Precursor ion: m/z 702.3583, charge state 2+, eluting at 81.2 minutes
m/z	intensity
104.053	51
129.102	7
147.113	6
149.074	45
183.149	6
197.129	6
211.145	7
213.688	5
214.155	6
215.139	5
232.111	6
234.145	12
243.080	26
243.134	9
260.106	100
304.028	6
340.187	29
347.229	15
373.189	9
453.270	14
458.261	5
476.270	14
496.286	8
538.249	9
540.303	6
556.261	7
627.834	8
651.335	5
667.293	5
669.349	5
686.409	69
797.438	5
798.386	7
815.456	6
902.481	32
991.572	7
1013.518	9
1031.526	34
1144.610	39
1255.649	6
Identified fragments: 147.113 y1; 234.145 y2; 347.229 y3; 476.270 y4; 686.409 y6; 815.456 y7; 902.481 y8; 1031.526 y9; 1144.610 y10; 260.106 b2; 373.189 b3; 129.102 y1-H2O; 458.261 y4-H2O; 797.438 y7-H2O; 1013.518 y9-H2O; 1255.649 y11-NH3; 627.834 y11-H2O²⁺; 243.080 b2-NH3; 232.111 a2; 183.149 internal PL-CO; 211.145 internal PL; 215.139 internal IE-CO; 243.134 internal IE; 340.187 internal EPL; 453.270 internal PLEL; 540.303 internal PLELS; 104.053 imm. M
Plausible peptides:
1. MQIESEPLELSK | 99%
Mods: none
Elemental formula: C60H102N14O22S
Monoisotopic mass: 1402.7014 Da
Intensity explained: 81%
Cleavages seen: 9 of 11
From protein: Chaperone protein ClpB (clpA, A0AAI8MLV8)
Observed mass: 1402.702 Da

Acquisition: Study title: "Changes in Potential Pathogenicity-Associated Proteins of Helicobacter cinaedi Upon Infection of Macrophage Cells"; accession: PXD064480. Source species: Helicobacter cinaedi CCUG 18818 = ATCC BAA-847. Proteome of Helicobacter cinaedi strain BAA-847 was profiled under standard culture conditions and after 24 h infection of M1-type macrophages derived from donor blood, to find proteins linked to pathogenicity and foam cell formation. The sample: strain: ATCC BAA-847. Enzyme used for proteolysis: trypsin. MS used: Q Exactive HF.